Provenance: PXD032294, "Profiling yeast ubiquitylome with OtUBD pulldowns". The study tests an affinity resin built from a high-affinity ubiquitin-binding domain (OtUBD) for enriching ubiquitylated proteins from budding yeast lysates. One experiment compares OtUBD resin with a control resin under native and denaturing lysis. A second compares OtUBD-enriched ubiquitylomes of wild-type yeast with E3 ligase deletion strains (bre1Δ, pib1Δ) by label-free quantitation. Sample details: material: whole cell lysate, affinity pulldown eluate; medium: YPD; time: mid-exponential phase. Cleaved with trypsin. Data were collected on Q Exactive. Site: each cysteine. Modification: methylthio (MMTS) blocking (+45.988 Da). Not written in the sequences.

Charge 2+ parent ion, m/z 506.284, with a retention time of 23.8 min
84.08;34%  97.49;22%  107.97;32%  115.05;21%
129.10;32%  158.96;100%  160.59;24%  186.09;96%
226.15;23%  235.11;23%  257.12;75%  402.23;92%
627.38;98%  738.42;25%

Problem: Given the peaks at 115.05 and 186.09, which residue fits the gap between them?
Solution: The gap comes to 71.04. The residue that fits is alanine (A), residue mass 71.04.

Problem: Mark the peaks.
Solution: 402.23 is y4 | 627.38 is y6 +PK | 115.05 is b1 +[Carbamyl]-A | 186.09 is b2 +A | 257.12 is b3 +A | 129.10 is y1-H2O | 738.42 is y7-NH3 | 226.15 is int. PK | 84.08 is immonium K-NH3

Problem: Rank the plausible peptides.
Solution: [Carbamyl]-AAAQPKPASK - high